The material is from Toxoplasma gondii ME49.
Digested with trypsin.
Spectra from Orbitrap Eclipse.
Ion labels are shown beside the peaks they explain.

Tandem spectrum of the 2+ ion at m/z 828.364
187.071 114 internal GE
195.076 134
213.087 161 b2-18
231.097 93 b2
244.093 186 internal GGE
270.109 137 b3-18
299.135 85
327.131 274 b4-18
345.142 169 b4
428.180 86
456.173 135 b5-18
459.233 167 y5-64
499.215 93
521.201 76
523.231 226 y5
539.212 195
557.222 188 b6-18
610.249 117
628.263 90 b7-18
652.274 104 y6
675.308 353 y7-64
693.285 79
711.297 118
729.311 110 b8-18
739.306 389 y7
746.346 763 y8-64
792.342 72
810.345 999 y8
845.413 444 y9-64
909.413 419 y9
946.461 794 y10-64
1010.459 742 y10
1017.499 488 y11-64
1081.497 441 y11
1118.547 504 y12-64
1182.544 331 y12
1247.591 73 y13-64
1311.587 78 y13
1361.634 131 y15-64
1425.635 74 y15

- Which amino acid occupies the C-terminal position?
  Arginine, i.e. R.

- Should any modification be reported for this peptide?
  Yes, report oxidation on M14.

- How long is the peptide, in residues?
  Number of residues: 17.

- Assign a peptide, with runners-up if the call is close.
  - ETGGETATVASEGM[Oxidation]GSR, 0.99

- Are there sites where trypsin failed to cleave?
  None were missed.